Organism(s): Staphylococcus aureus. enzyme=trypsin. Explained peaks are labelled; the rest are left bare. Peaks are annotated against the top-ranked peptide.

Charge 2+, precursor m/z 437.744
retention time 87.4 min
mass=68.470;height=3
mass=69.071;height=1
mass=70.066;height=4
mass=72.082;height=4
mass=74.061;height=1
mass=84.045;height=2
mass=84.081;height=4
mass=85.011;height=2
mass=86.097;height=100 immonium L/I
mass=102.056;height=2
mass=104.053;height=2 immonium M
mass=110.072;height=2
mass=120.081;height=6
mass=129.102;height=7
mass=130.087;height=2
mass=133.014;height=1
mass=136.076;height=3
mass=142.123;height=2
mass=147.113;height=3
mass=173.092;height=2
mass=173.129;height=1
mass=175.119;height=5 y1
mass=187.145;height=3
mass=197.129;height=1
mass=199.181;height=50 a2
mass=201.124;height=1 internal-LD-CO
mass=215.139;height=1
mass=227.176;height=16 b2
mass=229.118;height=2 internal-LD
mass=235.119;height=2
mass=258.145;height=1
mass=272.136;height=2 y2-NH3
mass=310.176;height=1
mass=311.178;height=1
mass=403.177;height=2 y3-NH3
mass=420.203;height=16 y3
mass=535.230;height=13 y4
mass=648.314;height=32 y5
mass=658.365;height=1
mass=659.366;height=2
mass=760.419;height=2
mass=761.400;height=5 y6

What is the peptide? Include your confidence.
LLLDMNR
Confidence: firm

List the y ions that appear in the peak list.
y1, y3, y4, y5 and y6.

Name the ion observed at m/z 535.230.
m/z 535.230 is labelled y4, which refers to the last 4 residues (DMNR), charge 1+.

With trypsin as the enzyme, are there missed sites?
No missed cleavages.

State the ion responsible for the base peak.
The annotation at m/z 86.097 is immonium L/I, which stands for the immonium ion of leucine or isoleucine.